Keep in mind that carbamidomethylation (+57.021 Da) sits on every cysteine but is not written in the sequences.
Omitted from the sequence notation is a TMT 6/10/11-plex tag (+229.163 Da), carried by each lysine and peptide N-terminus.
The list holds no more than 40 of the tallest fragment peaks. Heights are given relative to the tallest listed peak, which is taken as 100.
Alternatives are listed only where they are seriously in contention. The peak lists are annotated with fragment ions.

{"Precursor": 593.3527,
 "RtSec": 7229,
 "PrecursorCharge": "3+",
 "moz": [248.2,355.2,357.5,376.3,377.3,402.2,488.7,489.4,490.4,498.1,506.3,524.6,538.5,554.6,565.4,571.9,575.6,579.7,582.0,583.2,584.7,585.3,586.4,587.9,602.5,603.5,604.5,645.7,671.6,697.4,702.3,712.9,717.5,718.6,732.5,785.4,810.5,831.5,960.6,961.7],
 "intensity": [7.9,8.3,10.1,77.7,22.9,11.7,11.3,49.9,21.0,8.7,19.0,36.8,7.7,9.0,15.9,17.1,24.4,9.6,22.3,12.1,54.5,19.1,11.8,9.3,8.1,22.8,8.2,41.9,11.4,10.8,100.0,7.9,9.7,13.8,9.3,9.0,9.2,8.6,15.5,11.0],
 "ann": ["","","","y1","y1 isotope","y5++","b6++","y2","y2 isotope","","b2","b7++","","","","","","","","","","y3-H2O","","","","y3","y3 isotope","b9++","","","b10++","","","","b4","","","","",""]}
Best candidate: YLILDEAQNIK, 0.99
Mods: only the fixed ones | Error: -1.6 ppm | Matched intensity: 57% | Species: Homo sapiens | Measured neutral mass: 1777.036 Da | Residues the ladder does not order: Y1-L2, D5-E6

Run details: Source species: Homo sapiens. The peptides result from digestion with trypsin. The peptide ions were fragmented by CID; the mass spectrometer was Orbitrap Fusion Lumos. Fragments were measured at unit resolution, so match them within 0.5 m/z.